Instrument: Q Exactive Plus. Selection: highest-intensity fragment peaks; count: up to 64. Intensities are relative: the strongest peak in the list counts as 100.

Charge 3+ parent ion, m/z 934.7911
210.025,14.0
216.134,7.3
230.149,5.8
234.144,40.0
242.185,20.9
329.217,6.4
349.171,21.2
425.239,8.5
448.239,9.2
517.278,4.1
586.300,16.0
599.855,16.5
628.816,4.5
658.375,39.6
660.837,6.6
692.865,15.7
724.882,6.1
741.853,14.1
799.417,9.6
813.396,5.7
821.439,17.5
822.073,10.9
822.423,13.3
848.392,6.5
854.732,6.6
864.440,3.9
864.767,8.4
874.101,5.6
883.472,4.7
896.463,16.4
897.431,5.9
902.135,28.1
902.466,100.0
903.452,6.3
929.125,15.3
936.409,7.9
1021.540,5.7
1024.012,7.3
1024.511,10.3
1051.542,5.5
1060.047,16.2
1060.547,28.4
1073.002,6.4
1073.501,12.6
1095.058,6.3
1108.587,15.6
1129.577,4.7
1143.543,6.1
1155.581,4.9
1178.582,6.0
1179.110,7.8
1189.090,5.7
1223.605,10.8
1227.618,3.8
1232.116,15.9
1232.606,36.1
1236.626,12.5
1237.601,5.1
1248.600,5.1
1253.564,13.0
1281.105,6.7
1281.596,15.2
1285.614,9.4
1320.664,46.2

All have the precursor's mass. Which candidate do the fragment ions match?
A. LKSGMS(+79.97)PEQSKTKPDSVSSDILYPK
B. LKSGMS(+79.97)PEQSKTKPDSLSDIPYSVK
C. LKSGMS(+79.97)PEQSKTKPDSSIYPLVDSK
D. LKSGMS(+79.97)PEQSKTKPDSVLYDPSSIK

Answer C: LKSGMS(+79.97)PEQSKTKPDSSIYPLVDSK. Matches among the b and y ions: 15 for A, 16 for B, 18 for C and 15 for D.

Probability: 95%
Fragment matches:
234.144 y2
349.171 y3
448.239 y4
658.375 y6
821.439 y7
1108.587 y10
1223.605 y11
1320.664 y12
660.837 y12^2
724.882 y13^2
1060.047 y19^2
1143.543 y20^2
242.185 b2
329.217 b3
517.278 b5
1253.564 b11
741.853 b13^2
1073.002 b19^2
216.134 y2-H2O
1051.542 y19-NH3^2
586.300 b6-H3PO4
1155.581 b11-H3PO4
628.816 b12-H3PO4^2
692.865 b13-H3PO4^2
1024.012 b19-H3PO4^2
902.135 precursor-H3PO4^3
230.149 int KT
425.239 int PLVD
1024.511 b19-H3PO4^2 iso1
1060.547 y19^2 iso1
1073.501 b19^2 iso1